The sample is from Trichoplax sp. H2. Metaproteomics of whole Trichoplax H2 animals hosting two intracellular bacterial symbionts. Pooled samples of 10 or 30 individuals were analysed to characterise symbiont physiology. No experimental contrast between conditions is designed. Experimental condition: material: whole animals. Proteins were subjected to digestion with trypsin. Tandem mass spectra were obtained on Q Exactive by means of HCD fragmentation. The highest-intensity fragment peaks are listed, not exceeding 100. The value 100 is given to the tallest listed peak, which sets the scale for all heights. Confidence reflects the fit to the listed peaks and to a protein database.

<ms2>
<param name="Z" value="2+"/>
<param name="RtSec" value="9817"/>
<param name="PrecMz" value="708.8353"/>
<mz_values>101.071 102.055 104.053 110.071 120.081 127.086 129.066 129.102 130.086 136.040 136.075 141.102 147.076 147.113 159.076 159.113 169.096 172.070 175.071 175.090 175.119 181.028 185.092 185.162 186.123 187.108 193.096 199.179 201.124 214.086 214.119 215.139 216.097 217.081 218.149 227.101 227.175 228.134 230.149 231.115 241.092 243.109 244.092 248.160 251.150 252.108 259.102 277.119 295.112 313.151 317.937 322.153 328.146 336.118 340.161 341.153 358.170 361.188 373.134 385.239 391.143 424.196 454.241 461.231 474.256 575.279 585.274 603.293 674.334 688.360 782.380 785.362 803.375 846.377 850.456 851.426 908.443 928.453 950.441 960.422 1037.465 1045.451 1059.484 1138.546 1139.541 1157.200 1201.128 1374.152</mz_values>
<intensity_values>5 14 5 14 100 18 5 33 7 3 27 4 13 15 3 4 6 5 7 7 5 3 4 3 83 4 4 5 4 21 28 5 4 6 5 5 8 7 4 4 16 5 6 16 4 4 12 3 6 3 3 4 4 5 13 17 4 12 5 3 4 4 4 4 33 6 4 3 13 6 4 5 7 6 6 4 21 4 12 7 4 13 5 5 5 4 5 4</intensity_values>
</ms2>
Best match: NVFM(ox)GYLNNEAK at M+1 [0.90]
Modified residues: oxidation on M4 | Chemical formula: C62H94N16O20S | Explained intensity: 45% | Bond coverage: 9 of 11
Annotated peaks: 120.08 immonium F, 186.12 a2, 129.10 y1-H2O, 214.12 b2, 136.08 immonium Y, 908.44 y8, 147.11 y1, 102.06 immonium E, 361.19 b3, 130.09 y1-NH3, 575.28 y5, 688.36 y6, 104.05 immonium M, 1139.54 y10-CH4SO isotope, 1138.55 y10-CH4SO, 218.15 y2, 1037.47 y9-H2O, 461.23 y4, 201.12 y2-NH3, 851.43 y7
Looks chimeric with: AMNQEKDLDMFEAEPETK, 3+, precursor 709.31. Ions: 248.16 y2, 474.26 y4, 603.29 y5, 674.33 y6, 803.38 y7, 950.44 y8